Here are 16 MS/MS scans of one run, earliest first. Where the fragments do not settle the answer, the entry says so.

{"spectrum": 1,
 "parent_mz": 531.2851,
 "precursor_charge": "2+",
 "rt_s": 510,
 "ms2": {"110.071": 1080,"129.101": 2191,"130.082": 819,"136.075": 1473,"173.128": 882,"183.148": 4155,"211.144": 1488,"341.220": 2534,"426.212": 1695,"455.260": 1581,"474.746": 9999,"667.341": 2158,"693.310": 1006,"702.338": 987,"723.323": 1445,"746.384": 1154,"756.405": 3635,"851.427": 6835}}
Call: LPPSPN[Deamidated]NPPK
Assignment confidence: 95%
Alternatives: n/a
Elemental formula: C48H76N12O15
Organism: Homo sapiens
Neutral mass: 1060.556 Da
Peak identities: 129.10 [y1-H2O]; 183.15 [a2]; 211.14 [b2]; 341.22 [y3]; 426.21 [y8++]; 455.26 [y4]; 474.75 [y9++]; 667.34 [y6]; 851.43 [y8]

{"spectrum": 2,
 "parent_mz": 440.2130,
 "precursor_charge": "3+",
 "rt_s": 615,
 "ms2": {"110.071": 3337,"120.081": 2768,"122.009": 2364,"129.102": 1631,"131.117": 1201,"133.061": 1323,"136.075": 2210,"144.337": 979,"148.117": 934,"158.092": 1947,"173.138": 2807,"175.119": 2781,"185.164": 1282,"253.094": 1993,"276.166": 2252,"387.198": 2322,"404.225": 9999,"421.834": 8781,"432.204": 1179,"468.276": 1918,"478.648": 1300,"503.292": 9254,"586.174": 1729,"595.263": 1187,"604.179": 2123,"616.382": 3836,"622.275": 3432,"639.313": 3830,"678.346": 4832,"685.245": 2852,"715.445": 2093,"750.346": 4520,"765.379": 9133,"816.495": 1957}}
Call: C[Methylthio]TDHTVLVQTR
Assignment confidence: 99%
Alternatives: n/a
Elemental formula: C53H91N17O18S2
Organism: Homo sapiens
Neutral mass: 1317.617 Da
Peptide ends: one end was not made by the enzyme
Peak identities: 110.07 [immonium H]; 122.01 [a1]; 158.09 [y1-NH3]; 175.12 [y1]; 253.09 [int. DH]; 276.17 [y2]; 387.20 [y3-NH3]; 404.23 [y3]; 468.28 [y8-H2O++]; 503.29 [y4]; 586.17 [b5-H2O]; 604.18 [b5]; 616.38 [y5]; 685.25 [b6-H2O]; 715.45 [y6]; 816.50 [y7]

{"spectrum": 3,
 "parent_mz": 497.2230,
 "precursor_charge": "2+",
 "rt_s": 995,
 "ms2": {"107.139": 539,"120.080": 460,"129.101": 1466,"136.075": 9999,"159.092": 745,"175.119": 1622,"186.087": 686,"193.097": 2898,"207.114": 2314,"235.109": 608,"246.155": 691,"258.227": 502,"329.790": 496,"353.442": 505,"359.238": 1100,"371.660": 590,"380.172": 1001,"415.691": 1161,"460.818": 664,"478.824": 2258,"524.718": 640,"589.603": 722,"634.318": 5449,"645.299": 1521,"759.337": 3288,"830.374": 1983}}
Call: YANC[Methylthio]HLAR
Assignment confidence: 99%
Alternatives: n/a
Elemental formula: C41H64N14O11S2
Organism: Homo sapiens
Neutral mass: 992.431 Da
Peptide ends: one end was not made by the enzyme
Peak identities: 136.08 [immonium Y]; 175.12 [y1]; 186.09 [int. AN]; 207.11 [a2]; 235.11 [b2]; 246.16 [y2]; 359.24 [y3]; 371.66 [y6-NH3++]; 380.17 [y6++]; 415.69 [y7++]; 645.30 [y5]; 759.34 [y6]; 830.37 [y7]

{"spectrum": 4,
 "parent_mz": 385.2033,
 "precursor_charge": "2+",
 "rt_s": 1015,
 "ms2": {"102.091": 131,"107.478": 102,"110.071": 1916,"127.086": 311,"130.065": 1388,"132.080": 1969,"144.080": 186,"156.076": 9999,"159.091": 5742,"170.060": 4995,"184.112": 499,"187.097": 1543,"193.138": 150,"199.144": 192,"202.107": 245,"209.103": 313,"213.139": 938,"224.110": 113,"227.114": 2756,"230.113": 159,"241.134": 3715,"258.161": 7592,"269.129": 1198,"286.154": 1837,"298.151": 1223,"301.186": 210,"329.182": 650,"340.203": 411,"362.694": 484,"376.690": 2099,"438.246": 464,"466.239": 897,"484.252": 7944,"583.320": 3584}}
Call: WVIHAGS
Assignment confidence: 25%
Alternatives: none of these (prob. 75%)
Neutral mass: 768.392 Da
Peak identities: 110.07 [immonium H]; 159.09 [immonium W]; 209.10 [int. HA]; 258.16 [a2]; 286.15 [b2]; 376.69 [p-NH3++]; 466.24 [y5-H2O]; 484.25 [y5]; 583.32 [y6]

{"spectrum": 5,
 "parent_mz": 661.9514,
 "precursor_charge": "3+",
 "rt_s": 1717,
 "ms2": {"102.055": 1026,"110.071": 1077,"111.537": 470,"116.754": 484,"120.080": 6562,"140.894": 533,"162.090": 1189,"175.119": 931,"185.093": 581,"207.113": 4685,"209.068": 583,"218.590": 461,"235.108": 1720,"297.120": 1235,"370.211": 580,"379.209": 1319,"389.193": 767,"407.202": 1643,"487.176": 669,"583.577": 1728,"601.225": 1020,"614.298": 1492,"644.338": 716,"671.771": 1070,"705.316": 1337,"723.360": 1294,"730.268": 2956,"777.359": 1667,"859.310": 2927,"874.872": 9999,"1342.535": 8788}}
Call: FSPATHPSEGLEENYC[Methylthio]R at M+1
Assignment confidence: 90%
Alternatives: n/a
Elemental formula: C84H123N23O29S2
Organism: Homo sapiens
Neutral mass: 1982.832 Da (M+1 peak)
Peak identities: 102.06 [immonium E]; 110.07 [immonium H]; 120.08 [immonium F]; 175.12 [y1]; 185.09 [int. SP]; 207.11 [a2]; 235.11 [b2]; 407.20 [int. PATH]; 487.18 [y3]; 601.23 [y4]; 671.77 [y11++]; 730.27 [y5]; 859.31 [y6]; 874.87 [y15++]; 1342.54 [y11]

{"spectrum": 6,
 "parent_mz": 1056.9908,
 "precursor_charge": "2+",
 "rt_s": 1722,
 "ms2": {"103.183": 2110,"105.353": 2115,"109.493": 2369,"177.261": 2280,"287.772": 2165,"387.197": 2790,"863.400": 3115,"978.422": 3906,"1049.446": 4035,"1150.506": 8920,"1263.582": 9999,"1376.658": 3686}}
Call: YTADGTQLLTADSSGGSTPDR
Assignment confidence: 90%
Alternatives: n/a
Elemental formula: C86H137N25O37
Organism: Homo sapiens
Neutral mass: 2111.967 Da
Peptide ends: one end was not made by the enzyme
Peak identities: 387.20 [y3]; 863.40 [y9]; 978.42 [y10]; 1049.45 [y11]; 1150.51 [y12]; 1263.58 [y13]; 1376.66 [y14]

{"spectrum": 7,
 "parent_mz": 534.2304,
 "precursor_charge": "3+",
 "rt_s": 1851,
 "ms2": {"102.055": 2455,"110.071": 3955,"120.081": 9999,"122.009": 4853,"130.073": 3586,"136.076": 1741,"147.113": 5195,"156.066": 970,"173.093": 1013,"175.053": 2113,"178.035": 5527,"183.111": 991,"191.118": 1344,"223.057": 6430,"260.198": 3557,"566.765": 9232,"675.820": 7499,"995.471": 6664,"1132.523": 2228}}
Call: C[Methylthio]TAFHDNEETFLK
Assignment confidence: 90%
Alternatives: n/a
Elemental formula: C69H101N17O23S2
Organism: Homo sapiens
Neutral mass: 1599.669 Da
Peptide ends: one end was not made by the enzyme
Peak identities: 102.06 [immonium E]; 110.07 [immonium H]; 120.08 [immonium F]; 122.01 [a1]; 147.11 [y1]; 173.09 [int. TA]; 223.06 [a2]; 260.20 [y2]; 566.77 [y9++]; 675.82 [y11++]; 995.47 [y8]; 1132.52 [y9]

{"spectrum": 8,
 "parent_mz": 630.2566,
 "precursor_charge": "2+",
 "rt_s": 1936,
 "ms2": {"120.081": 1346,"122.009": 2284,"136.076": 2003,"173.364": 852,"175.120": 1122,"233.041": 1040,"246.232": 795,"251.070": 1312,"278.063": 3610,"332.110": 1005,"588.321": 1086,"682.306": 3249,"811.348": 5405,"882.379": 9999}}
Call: AGC[Methylthio]VAESTAVC[Methylthio]R at M+1
Assignment confidence: 90%
Alternatives: n/a
Elemental formula: C47H83N15O17S4
Organism: Homo sapiens
Neutral mass: 1258.499 Da (M+1 peak)
Peak identities: 175.12 [y1]; 278.06 [b3]; 682.31 [y6]; 811.35 [y7]; 882.38 [y8]

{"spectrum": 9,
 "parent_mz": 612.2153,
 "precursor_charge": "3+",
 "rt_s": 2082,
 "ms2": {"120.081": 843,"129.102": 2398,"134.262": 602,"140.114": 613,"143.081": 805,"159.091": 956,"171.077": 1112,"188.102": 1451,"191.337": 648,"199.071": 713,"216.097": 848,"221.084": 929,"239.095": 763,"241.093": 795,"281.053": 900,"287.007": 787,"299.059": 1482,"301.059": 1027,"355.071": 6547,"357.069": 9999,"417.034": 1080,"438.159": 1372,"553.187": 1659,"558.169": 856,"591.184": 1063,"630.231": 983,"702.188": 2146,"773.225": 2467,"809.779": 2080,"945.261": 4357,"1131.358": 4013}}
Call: NTDEDKWGDAC[Methylthio]DNC[Methylthio]R at M+1
Assignment confidence: 99%
Alternatives: n/a
Elemental formula: C69H104N22O29S4
Organism: Homo sapiens
Neutral mass: 1833.624 Da (M+1 peak)
Peak identities: 159.09 [immonium W]; 188.10 [a2]; 199.07 [b2-NH3]; 216.10 [b2]; 438.16 [y3]; 553.19 [y4]; 558.17 [b5-NH3]; 630.23 [y10++]; 702.19 [y5]; 773.23 [y6]; 809.78 [y13++]; 945.26 [y8]; 1131.36 [y9]

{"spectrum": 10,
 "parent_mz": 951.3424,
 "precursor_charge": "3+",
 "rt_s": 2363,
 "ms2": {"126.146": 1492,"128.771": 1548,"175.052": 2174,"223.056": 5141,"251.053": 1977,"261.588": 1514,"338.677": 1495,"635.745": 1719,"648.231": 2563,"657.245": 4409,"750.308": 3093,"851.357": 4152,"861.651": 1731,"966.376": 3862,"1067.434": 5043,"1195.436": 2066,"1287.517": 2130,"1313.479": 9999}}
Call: TC[Methylthio]PLNM[Oxidation]QHQEC[Methylthio]GSPC[Methylthio]TDTC[Methylthio]SNPQR at M+2
Assignment confidence: 90%
Alternatives: n/a
Elemental formula: C106H172N34O40S9
Organism: Homo sapiens
Neutral mass: 2851.005 Da (M+2 peak)
Peak identities: 223.06 [a2]; 251.05 [b2]; 657.25 [y11++]; 750.31 [y6]; 851.36 [y7]; 966.38 [y8]; 1067.43 [y9]; 1195.44 [y20++]; 1313.48 [y11]

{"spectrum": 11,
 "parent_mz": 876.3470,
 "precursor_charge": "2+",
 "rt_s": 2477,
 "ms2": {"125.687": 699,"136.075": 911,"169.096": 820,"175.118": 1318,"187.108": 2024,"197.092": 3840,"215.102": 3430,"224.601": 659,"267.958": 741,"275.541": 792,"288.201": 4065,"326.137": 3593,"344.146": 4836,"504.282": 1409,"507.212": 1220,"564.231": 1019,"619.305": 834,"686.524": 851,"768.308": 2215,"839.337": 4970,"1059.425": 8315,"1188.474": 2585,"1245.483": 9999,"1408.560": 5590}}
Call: [Delta:H(2)C(2)]-STEYGEGYAC[Methylthio]DTDLR
Assignment confidence: 90%
Alternatives: n/a
Organism: Homo sapiens
Neutral mass: 1750.679 Da
Peak identities: 136.08 [immonium Y]; 175.12 [y1]; 187.11 [a2]; 197.09 [b2-H2O]; 215.10 [b2]; 288.20 [y2]; 326.14 [b3-H2O]; 344.15 [b3]; 504.28 [y4]; 507.21 [b4]; 564.23 [b5]; 619.31 [y5]; 768.31 [y6]; 839.34 [y7]; 1059.43 [y9]; 1188.47 [y10]; 1245.48 [y11]; 1408.56 [y12]

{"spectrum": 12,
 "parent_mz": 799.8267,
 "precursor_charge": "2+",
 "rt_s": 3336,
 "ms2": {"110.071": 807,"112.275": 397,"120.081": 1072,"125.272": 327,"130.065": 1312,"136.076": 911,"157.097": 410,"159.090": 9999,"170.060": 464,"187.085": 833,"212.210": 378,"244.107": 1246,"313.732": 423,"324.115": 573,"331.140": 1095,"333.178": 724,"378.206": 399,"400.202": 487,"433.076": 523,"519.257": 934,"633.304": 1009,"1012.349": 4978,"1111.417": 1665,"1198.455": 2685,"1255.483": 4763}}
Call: GVWGSVC[Methylthio]DDNWGEK at M+1
Assignment confidence: 99%
Alternatives: n/a
Elemental formula: C68H96N18O23S2
Organism: Homo sapiens
Neutral mass: 1597.639 Da (M+1 peak)
Peak identities: 157.10 [b2]; 159.09 [immonium W]; 244.11 [int. WG]; 331.14 [int. WGS]; 333.18 [y3]; 400.20 [b4]; 519.26 [y4]; 633.30 [y5]; 1012.35 [y8]; 1111.42 [y9]; 1198.46 [y10]; 1255.48 [y11]

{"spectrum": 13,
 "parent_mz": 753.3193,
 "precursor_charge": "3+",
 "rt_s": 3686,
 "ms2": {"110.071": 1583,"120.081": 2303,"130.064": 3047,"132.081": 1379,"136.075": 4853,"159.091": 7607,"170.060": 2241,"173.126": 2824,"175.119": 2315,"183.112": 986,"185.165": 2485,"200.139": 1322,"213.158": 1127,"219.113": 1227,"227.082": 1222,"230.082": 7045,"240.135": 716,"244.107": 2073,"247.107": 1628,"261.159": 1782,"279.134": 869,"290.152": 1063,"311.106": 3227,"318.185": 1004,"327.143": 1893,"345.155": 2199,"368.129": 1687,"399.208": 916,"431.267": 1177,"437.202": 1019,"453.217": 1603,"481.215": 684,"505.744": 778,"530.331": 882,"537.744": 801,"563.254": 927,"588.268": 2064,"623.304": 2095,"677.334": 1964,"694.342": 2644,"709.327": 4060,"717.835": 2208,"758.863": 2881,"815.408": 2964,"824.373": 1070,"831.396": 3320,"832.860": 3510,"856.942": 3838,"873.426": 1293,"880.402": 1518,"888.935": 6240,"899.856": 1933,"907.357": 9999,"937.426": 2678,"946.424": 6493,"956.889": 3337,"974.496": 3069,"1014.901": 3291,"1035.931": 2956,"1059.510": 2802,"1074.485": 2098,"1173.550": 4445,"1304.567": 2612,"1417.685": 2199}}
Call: WGTVC[Methylthio]DDNFNIDHASVIC[Methylthio]R at M+1
Assignment confidence: 99%
Alternatives: n/a
Elemental formula: C94H141N27O30S4
Organism: Homo sapiens
Neutral mass: 2256.936 Da (M+1 peak)
Peak identities: 110.07 [immonium H]; 120.08 [immonium F]; 159.09 [immonium W]; 175.12 [y1]; 185.17 [int. VI-CO]; 213.16 [int. VI]; 244.11 [b2]; 327.14 [b3-H2O]; 345.16 [b3]; 437.20 [y3]; 623.30 [y5]; 694.34 [y6]; 709.33 [y12-NH3++]; 717.84 [y12++]; 831.40 [y7]; 832.86 [y14++]; 907.36 [y15++]; 946.42 [y8]; 956.89 [y16++]; 1035.93 [y18++]; 1059.51 [y9]; 1173.55 [y10]

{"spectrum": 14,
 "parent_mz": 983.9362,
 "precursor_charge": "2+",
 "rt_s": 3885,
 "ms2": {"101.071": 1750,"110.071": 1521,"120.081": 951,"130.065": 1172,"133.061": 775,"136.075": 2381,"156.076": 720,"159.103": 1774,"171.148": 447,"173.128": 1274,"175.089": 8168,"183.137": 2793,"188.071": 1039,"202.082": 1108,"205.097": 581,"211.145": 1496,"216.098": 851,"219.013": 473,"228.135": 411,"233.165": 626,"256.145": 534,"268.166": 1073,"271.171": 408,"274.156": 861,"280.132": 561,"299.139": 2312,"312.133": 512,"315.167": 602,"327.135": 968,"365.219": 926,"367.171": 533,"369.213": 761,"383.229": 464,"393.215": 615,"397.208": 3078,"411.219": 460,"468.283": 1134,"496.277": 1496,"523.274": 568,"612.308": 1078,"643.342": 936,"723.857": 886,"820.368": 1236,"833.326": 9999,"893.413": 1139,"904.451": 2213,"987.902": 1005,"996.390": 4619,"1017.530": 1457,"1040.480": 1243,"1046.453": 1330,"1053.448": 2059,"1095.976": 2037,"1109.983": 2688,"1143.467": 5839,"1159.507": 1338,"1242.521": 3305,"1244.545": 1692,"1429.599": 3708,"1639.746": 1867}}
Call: YYPLGEVFYPGPEC[Methylthio]ER at M+2
Assignment confidence: 90%
Alternatives: n/a
Elemental formula: C91H125N19O26S2
Organism: Homo sapiens
Neutral mass: 1965.858 Da (M+2 peak)
Peak identities: 120.08 [immonium F]; 136.08 [immonium Y]; 268.17 [int. PLG]; 299.14 [a2]; 327.14 [b2]; 397.21 [int. PLGE]; 496.28 [int. PLGEV]; 643.34 [int. PLGEVF]; 833.33 [y7]; 996.39 [y8]; 1143.47 [y9]; 1242.52 [y10]

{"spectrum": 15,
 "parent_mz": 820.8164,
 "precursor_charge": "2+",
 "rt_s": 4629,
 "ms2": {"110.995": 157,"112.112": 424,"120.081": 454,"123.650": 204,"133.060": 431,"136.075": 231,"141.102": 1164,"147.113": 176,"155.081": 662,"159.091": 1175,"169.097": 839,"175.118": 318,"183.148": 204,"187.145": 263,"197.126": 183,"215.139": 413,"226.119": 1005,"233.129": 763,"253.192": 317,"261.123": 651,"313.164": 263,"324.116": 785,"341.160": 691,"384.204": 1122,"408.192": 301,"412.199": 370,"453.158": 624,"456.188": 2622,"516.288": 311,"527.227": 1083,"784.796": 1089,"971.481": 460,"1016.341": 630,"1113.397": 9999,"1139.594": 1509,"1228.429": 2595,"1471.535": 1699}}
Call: APGWDPLC[Methylthio]WDEC[Methylthio]R at M+1
Assignment confidence: 99%
Alternatives: n/a
Elemental formula: C70H98N18O20S4
Organism: Homo sapiens
Neutral mass: 1639.618 Da (M+1 peak)
Peak identities: 141.10 [a2]; 155.08 [int. PG]; 159.09 [immonium W]; 169.10 [b2]; 175.12 [y1]; 226.12 [b3]; 324.12 [y2]; 341.16 [int. PGW]; 384.20 [a4]; 412.20 [b4]; 453.16 [y3]; 456.19 [int. PGWD]; 527.23 [b5]; 784.80 [y12++]; 1016.34 [y7]; 1113.40 [y8]; 1228.43 [y9]; 1471.54 [y11]

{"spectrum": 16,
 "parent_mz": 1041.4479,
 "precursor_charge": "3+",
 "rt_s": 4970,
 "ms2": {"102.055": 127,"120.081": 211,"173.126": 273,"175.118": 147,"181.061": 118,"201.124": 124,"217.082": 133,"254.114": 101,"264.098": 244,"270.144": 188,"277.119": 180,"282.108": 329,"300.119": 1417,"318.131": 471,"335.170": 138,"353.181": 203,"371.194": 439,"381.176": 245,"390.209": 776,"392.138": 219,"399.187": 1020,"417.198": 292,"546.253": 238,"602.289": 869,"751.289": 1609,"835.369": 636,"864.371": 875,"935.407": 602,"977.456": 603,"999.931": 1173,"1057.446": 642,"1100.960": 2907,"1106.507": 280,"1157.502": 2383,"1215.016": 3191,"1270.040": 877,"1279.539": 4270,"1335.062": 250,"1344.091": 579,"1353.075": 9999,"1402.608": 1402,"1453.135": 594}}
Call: ESTVFEDLSDEAERDEYELLC[Methylthio]PDNTR at M+1
Assignment confidence: 99%
Alternatives: n/a
Elemental formula: C129H197N33O53S2
Organism: Homo sapiens
Neutral mass: 3121.322 Da (M+1 peak)
Peak identities: 102.06 [a1]; 120.08 [immonium F]; 175.12 [y1]; 201.12 [int. TV]; 217.08 [b2]; 277.12 [int. FE]; 300.12 [b3-H2O]; 318.13 [b3]; 390.21 [y3]; 399.19 [b4-H2O]; 417.20 [b4]; 546.25 [b5-H2O]; 602.29 [y5]; 751.29 [y6]; 835.37 [y13++]; 864.37 [y7]; 935.41 [y15++]; 977.46 [y8]; 999.93 [y16++]; 1057.45 [y17++]; 1100.96 [y18++]; 1106.51 [y9]; 1157.50 [y19++]; 1215.02 [y20++]; 1279.54 [y21++]; 1353.08 [y22++]; 1402.61 [y23++]; 1453.14 [y24++]

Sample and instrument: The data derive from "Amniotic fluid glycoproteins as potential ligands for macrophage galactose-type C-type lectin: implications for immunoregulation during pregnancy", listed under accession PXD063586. Sample source (organism): Homo sapiens. The sample: material: amniotic fluid. The proteins were cleaved with trypsin. Data were collected on Orbitrap Exploris 480.